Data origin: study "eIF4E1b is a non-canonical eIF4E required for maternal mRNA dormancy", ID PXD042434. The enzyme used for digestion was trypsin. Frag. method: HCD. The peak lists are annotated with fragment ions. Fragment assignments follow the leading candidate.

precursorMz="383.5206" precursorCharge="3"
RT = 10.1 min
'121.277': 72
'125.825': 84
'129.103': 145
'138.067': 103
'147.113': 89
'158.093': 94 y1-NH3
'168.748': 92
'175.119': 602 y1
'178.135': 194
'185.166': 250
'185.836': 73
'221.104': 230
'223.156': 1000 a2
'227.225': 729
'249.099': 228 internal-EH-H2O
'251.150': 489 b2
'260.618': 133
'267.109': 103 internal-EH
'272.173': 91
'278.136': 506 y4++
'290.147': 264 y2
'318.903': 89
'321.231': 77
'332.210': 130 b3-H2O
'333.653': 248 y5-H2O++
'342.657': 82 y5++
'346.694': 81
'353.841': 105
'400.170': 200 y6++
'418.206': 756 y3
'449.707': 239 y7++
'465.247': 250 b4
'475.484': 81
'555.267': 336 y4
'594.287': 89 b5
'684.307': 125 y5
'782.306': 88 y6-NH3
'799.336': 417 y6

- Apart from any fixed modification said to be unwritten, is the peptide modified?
  No.

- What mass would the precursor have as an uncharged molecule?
  Neutral mass: 1147.540 Da; formula: (m/z − 1.00728) × 3.

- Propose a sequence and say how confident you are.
  1. HIVDEHQDR (0.99)

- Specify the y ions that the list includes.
  y1, y2, y3, y4, y5, y6 and y7.

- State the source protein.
  Integrin alpha-9 (itga9, F1Q8T4), residues 583 to 591.